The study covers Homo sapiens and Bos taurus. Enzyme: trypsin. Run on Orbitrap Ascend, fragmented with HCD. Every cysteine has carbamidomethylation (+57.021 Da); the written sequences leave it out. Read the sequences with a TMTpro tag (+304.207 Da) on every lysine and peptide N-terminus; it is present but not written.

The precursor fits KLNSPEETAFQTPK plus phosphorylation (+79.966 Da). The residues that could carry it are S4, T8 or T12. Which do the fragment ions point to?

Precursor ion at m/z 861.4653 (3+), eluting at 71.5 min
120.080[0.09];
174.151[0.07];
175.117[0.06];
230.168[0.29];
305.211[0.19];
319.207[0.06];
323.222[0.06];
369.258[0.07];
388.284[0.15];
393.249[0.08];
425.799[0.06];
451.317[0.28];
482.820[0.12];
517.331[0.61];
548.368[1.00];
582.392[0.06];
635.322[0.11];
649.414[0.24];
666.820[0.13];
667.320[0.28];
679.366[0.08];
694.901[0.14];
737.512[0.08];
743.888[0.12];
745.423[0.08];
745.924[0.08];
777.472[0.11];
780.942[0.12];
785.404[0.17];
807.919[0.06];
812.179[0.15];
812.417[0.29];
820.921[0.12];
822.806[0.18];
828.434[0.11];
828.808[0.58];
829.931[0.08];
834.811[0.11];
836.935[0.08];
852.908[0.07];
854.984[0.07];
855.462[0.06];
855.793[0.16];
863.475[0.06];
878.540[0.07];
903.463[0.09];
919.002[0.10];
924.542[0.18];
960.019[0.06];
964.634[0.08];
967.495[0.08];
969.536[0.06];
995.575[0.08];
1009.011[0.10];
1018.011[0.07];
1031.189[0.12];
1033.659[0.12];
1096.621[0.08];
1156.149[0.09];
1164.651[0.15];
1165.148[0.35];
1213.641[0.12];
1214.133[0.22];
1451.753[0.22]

Site = S4; peptide = KLNS(ph)PEETAFQTPK. Fits S4, not T8: b6(2+) at 679.366, b7(2+) at 743.888 and y10 at 1451.753. The ion evidence from y3 at 649.414, y5 at 924.542 and y10 at 1451.753 matches a modified S4 and not a modification on T12.

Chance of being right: 0.99
Marked peaks: {"y1": 451.317, "y2": 548.368, "y3": 649.414, "y4": 777.472, "y5": 924.542, "y6": 995.575, "y7": 1096.621, "y10": 1451.753, "b1": 737.512, "b1(2+)": 369.258, "b2(2+)": 425.799, "b3": 964.634, "b3(2+)": 482.820, "b6(2+)": 679.366, "b7(2+)": 743.888, "b9(2+)": 829.931, "b10(2+)": 903.463, "b11(2+)": 967.495, "b12(2+)": 1018.011, "b4-H3PO4": 1033.659, "b4-H3PO4(2+)": 517.331, "b7-H3PO4(2+)": 694.901, "b8-H3PO4(2+)": 745.423, "b8-H2O(2+)": 785.404, "b9-H3PO4(2+)": 780.942, "b9-H2O(2+)": 820.921, "b12-H2O(2+)": 1009.011, "precursor-H3PO4(3+)": 828.808, "precursor-H2O(3+)": 855.462, "precursor-NH3(3+)": 855.793, "F immonium": 120.080, "whole tag": 305.211, "b8-H3PO4(2+) 13C": 745.924}